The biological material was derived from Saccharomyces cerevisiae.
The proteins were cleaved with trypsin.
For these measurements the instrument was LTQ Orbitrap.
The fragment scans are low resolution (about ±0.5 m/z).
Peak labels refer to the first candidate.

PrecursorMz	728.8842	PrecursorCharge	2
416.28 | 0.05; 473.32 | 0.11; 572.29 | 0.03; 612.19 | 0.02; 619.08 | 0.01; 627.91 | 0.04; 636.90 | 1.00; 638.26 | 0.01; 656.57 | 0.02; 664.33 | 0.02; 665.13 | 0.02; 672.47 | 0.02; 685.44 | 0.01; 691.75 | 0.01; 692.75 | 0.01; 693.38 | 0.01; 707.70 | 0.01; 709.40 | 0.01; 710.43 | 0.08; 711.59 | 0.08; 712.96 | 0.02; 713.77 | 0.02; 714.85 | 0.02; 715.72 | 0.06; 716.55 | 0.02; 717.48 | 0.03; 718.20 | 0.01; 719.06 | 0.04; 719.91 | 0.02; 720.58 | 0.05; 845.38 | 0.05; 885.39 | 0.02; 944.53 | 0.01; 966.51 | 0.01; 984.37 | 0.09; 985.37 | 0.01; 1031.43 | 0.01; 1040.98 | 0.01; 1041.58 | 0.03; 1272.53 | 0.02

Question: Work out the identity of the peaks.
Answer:
- y4, 416.28
- y5, 473.32
- y6, 572.29
- y13-18(2+), 627.91
- y13(2+), 636.90
- y14(2+), 672.47
- y8, 845.38
- b10, 984.37
- b10 M+1, 985.37
- b11, 1041.58

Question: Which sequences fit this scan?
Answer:
1) IAPGSSVC[Carbamidomethyl]IVGPSGR 0.99

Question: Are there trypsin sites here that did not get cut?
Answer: No missed sites.

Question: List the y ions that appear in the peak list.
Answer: y4, y5, y6, y8, y13 and y14.

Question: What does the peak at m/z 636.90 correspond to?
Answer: The ion y13(2+) gives the peak at m/z 636.90; it corresponds to the last 13 residues (PGSSVCIVGPSGR), charge 2+.

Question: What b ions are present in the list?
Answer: b10 and b11.